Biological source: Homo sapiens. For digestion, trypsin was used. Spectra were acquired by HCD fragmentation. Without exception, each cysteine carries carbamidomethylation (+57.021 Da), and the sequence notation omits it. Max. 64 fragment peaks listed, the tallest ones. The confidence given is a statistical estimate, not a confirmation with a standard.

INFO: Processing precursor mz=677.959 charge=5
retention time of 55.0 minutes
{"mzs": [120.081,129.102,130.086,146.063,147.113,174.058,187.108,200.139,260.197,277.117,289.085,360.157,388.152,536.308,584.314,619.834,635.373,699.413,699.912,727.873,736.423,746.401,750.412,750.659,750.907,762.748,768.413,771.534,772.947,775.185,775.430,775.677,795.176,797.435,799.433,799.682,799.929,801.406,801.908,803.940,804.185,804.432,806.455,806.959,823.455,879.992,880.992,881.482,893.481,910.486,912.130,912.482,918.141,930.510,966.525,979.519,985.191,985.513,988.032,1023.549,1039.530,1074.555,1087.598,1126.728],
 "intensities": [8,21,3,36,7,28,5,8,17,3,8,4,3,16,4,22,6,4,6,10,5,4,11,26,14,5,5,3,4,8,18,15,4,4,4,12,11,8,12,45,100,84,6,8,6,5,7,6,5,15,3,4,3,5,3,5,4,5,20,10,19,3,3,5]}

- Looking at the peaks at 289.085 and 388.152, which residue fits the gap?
  It works out to 99.067, which fits valine (V) (residue mass 99.068).

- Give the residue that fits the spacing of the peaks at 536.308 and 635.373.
  Spacing 99.065 -> valine (V), residue mass 99.068.

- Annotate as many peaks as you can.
  m/z 120.081: imm. F
m/z 129.102: y1-H2O
m/z 130.086: y1-NH3
m/z 146.063: a1
m/z 147.113: y1
m/z 174.058: b1
m/z 260.197: y2
m/z 289.085: b2
m/z 360.157: a3
m/z 388.152: b3
m/z 536.308: y4
m/z 584.314: y10^2+
m/z 619.834: y11^2+
m/z 635.373: y5
m/z 727.873: y13^2+
m/z 736.423: y6
m/z 801.406: y14^2+
m/z 801.908: y14^2+ isotope
m/z 823.455: y7
m/z 910.486: y8
m/z 966.525: b15^2+
m/z 1039.530: y9
m/z 1074.555: b17^2+

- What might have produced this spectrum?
  [Acetyl]-MDVFLMIRRHKTTIFTDAKESSTVFELK (confidence 0.99)